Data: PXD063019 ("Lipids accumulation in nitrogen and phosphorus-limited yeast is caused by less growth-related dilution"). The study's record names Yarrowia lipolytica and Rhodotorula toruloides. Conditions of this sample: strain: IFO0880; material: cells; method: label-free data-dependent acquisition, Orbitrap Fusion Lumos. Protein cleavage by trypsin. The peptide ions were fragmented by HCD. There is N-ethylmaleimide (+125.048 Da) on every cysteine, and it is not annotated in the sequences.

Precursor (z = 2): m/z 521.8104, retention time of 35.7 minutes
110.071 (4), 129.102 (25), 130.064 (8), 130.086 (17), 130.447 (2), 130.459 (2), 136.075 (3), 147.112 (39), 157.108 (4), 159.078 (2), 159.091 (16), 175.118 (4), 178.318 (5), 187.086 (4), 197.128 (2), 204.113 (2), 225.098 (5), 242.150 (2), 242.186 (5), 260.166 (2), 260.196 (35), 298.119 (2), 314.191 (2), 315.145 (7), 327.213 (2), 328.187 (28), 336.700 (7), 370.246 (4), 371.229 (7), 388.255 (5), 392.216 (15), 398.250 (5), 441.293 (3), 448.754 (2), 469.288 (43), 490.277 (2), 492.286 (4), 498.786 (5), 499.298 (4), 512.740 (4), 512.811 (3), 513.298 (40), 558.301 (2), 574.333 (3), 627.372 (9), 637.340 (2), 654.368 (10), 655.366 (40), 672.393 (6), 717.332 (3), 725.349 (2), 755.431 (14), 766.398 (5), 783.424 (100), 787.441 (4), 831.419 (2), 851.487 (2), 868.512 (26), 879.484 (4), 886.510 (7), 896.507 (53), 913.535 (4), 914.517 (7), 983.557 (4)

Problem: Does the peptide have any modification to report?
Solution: No, there is none to report.

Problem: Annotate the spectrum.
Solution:
- 147.112: y(1)
- 260.196: y(2)
- 388.255: y(3)
- 574.333: y(4)
- 787.441: y(7)
- 886.510: y(8)
- 327.213: b(3)
- 398.250: b(4)
- 469.288: b(5)
- 655.366: b(6)
- 328.187: b(6)^2+
- 783.424: b(7)
- 392.216: b(7)^2+
- 896.507: b(8)
- 448.754: b(8)^2+
- 129.102: y(1)-18
- 130.086: y(1)-17
- 242.186: y(2)-18
- 370.246: y(3)-18
- 371.229: y(3)-17
- 766.398: b(7)-17
- 879.484: b(8)-17
- 441.293: a(5)
- 627.372: a(6)
- 755.431: a(7)
- 868.512: a(8)
- 513.298: p-17^2+
- 242.150: int(QL)
- 315.145: int(WQ)
- 159.091: imm W

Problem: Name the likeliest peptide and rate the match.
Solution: RVAAAWQLK (0.99)

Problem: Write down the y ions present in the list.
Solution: y1, y2, y3, y4, y7 and y8.

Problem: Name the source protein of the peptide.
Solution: Transcription initiation factor TFIID subunit 4 (Rt10032_c05g2567, A0A511KDU1, Rhodotorula toruloides), residues 132 to 140 (not unique: other genes encoding it, 3).